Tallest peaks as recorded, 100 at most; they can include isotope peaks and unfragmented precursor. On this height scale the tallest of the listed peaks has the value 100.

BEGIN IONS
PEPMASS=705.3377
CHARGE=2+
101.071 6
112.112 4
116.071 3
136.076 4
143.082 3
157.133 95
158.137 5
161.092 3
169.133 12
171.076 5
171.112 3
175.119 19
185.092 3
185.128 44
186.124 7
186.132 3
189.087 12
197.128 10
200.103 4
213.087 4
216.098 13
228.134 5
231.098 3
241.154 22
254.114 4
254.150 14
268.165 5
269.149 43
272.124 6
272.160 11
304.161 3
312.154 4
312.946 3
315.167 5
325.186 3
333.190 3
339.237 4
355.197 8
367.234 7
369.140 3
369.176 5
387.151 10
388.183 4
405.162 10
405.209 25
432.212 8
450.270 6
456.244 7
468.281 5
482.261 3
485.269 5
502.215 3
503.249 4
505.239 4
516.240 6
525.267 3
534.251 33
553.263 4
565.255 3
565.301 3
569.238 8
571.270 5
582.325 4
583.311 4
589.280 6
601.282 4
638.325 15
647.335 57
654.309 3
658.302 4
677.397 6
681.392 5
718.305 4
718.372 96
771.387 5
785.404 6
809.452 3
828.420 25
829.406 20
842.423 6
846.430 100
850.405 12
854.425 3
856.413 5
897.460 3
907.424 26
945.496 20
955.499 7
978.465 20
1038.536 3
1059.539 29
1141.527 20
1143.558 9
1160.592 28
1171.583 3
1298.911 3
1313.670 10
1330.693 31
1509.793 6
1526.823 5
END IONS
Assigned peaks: [(175.119, "y1"), (333.190, "y3"), (638.325, "y6"), (850.405, "y8"), (907.424, "y9"), (978.465, "y10"), (1141.527, "y11"), (571.270, "y11++"), (269.149, "b2"), (432.212, "b3"), (503.249, "b4"), (112.112, "a1"), (241.154, "a2"), (136.076, "Y immonium")]
Call: (+26.02)-IEYAGPDGTFGTR - 80%; or something unlisted - 20%
Neutral mass: 1408.661 Da

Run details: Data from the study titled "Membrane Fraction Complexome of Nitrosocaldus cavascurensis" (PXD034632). Organism: Candidatus Nitrosocaldus cavascurensis. Recorded for this sample: material: cell membrane fraction; medium: freshwater medium with 1 mM ammonium chloride and 1 mM pyruvate; setting: bioreactor batch culture at 68 °C, pH 7.0; extract: n-dodecyl-beta-D-maltoside solubilized membrane proteins, blue-native PAGE gel bands. Digestion was done with trypsin. These spectra were measured on Q Exactive HF. Fragments with a clear isotope pattern were recalculated as singly charged ions.